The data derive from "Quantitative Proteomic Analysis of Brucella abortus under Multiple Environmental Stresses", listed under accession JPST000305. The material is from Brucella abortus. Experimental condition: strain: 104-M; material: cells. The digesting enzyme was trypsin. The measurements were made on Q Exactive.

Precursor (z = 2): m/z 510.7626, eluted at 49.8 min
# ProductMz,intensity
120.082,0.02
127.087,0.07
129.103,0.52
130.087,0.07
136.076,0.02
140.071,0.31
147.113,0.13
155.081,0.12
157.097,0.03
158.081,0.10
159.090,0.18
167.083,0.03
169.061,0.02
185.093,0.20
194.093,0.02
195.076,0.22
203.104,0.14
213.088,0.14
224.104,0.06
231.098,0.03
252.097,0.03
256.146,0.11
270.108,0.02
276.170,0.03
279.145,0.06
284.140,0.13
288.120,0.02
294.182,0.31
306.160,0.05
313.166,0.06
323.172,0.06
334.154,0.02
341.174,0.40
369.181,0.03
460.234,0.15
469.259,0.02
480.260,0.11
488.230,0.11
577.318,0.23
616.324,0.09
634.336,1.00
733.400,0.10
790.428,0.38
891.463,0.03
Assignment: ETGVGPWFK
ID confidence: confident
Modified residues: none
Chemical formula: C49H69N11O13
Cleavages seen: 8 of 8
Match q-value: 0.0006
Source protein: UPF0423 protein BruAb2_0820 (BruAb2_0820, Q577H1)
Protein positions: 155-163
Observed mass: 1019.511 Da
Order not fixed by the main ion series: none
Annotation: 634.34: y5+, 129.10: y1-H2O+, 790.43: y7+, 294.18: y2+, 577.32: y4+, 159.09: immonium W, 203.10: a2+, 213.09: b2-H2O+, 147.11: y1+, 284.14: int(PW), 155.08: int(GP), 256.15: int(PW-CO), 488.23: int(GPWF), 480.26: y3+, 733.40: y6+, 130.09: y1-NH3+, 127.09: int(GP-CO), 306.16: int(WF-CO), 231.10: b2+, 369.18: b4-H2O+, 157.10: int(GV), 891.46: y8+, 276.17: y2-H2O+, 270.11: b3-H2O+, 120.08: immonium F, 334.15: int(WF), 288.12: b3+